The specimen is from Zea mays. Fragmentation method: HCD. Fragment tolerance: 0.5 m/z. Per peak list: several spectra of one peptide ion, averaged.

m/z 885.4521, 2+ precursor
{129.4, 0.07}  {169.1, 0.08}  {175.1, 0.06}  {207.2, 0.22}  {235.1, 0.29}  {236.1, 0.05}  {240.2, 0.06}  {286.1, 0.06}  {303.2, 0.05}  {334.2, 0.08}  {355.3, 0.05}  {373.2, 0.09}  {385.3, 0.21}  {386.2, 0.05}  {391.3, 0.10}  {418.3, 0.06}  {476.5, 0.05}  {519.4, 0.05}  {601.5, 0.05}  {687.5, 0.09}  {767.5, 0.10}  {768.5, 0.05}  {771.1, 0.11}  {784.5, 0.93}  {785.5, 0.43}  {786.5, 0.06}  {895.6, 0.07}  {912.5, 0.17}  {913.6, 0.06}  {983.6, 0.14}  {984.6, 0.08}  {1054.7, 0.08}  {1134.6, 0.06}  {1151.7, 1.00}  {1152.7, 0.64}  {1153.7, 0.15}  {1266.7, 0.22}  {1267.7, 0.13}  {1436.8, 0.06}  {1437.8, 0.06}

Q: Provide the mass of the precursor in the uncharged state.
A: Result 1768.890 Da; calc: (m/z − 1.00728) × 2.

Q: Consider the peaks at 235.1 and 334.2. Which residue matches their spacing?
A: The distance between the peaks is 99.1, which fits the residue mass of valine (V), 99.1.

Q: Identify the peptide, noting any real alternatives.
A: SFVGLDPAAQPPATWGR [confident, 99%]

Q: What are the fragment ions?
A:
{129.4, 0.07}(?)  {169.1, 0.08}(?)  {175.1, 0.06}(y1)  {207.2, 0.22}(a2)  {235.1, 0.29}(b2)  {236.1, 0.05}(?)  {240.2, 0.06}(?)  {286.1, 0.06}(?)  {303.2, 0.05}(?)  {334.2, 0.08}(b3)  {355.3, 0.05}(?)  {373.2, 0.09}(b4-H2O)  {385.3, 0.21}(?)  {386.2, 0.05}(?)  {391.3, 0.10}(b4)  {418.3, 0.06}(y3)  {476.5, 0.05}(a5)  {519.4, 0.05}(y4)  {601.5, 0.05}(b6-H2O)  {687.5, 0.09}(y6)  {767.5, 0.10}(y7-NH3)  {768.5, 0.05}(?)  {771.1, 0.11}(?)  {784.5, 0.93}(y7)  {785.5, 0.43}(y7 isotope)  {786.5, 0.06}(?)  {895.6, 0.07}(y8-NH3)  {912.5, 0.17}(y8)  {913.6, 0.06}(y8 isotope)  {983.6, 0.14}(y9)  {984.6, 0.08}(y9 isotope)  {1054.7, 0.08}(y10)  {1134.6, 0.06}(y11-NH3)  {1151.7, 1.00}(y11)  {1152.7, 0.64}(y11 isotope)  {1153.7, 0.15}(?)  {1266.7, 0.22}(y12)  {1267.7, 0.13}(y12 isotope)  {1436.8, 0.06}(y14)  {1437.8, 0.06}(y14 isotope)

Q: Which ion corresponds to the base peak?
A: m/z 1151.7 is identified as y11, representing the last 11 residues (PAAQPPATWGR), charge 1+.